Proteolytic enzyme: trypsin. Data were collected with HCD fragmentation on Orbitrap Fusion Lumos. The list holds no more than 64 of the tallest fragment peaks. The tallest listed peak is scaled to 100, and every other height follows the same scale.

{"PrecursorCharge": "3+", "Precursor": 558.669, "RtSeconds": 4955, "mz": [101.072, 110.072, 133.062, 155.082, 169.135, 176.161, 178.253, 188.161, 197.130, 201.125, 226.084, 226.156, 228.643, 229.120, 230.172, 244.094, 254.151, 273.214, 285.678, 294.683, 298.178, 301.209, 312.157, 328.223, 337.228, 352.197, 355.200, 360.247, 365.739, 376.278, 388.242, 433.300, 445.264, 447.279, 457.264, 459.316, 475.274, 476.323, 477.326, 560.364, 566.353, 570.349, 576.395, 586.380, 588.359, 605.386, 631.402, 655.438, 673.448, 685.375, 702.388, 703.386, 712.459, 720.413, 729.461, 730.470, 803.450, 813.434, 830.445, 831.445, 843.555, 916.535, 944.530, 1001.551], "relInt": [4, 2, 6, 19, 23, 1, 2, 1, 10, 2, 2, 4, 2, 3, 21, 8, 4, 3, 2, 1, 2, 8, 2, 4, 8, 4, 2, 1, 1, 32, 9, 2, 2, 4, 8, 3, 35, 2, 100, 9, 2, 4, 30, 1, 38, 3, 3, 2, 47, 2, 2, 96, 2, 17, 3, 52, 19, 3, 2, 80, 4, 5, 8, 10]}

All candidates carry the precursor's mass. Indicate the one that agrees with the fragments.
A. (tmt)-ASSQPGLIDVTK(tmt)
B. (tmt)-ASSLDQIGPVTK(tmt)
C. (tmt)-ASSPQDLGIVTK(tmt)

Choice B, (tmt)-ASSLDQIGPVTK(tmt). The counts of b and y ions that match are 6 for A, 16 for B and 6 for C.

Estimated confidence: near certain, 99%
Interpreted peaks: 101.072 (imm(Q)); 155.082 (int. GP); 169.135 (int. PV-28); 197.130 (int. PV); 201.125 (int. SL); 229.120 (int. LD); 230.172 (intact tag); 244.094 (int. DQ); 254.151 (int. GPV); 273.214 (a1); 298.178 (int. PVT); 301.209 (b1); 328.223 (y4-18^2); 337.228 (y4^2); 355.200 (int. GPVT); 360.247 (a2); 365.739 (y5^2); 376.278 (y1); 388.242 (b2); 447.279 (a3); 457.264 (b3-18); 459.316 (y2-18); 475.274 (b3); 477.326 (y2); 560.364 (a4); 570.349 (b4-18); 576.395 (y3); 588.359 (b4); 655.438 (y4-18); 673.448 (y4); 685.375 (b5-18); 703.386 (b5); 712.459 (y5-18); 730.470 (y5); 803.450 (a6); 813.434 (b6-18); 831.445 (b6); 843.555 (y6); 916.535 (a7); 944.530 (b7); 1001.551 (b8)